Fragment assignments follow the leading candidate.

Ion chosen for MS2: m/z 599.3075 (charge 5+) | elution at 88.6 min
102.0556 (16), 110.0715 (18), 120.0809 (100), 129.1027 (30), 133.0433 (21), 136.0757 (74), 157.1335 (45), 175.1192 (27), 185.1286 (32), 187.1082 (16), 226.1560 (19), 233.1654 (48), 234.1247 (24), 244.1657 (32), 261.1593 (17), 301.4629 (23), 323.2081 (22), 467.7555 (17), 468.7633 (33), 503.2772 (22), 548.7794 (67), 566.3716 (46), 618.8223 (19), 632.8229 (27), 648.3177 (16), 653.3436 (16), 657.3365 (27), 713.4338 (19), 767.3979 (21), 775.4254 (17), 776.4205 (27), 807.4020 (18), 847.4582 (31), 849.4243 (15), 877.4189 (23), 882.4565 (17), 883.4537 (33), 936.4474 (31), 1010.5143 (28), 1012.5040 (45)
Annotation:
ion	m/z
y2 +PK	244.1657
y5 +PPK	566.3716
y6 +F	713.4338
b8^2+	468.7633
b9^2+ +C(+57.02)	548.7794
b11^2+ +PA	632.8229
y1-H2O	129.1027
y2-H2O	226.1560
y15-NH3^2+	776.4205
b2-NH3^2+	120.0809
internal PPK	323.2081
Imm-E	102.0556
Imm-C(cam)	133.0433
Putative IDs:
1) RVGRPC(+57.02)PIC(+57.02)PAC(+57.02)EGPGPSAFIFPPKPK (60%)
Precursor neutral mass: 2991.501 Da

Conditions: Organism of origin: Sus scrofa domesticus. Digestion enzyme: trypsin. Mass spectrometer: Q Exactive HF. Fragmentation method: HCD.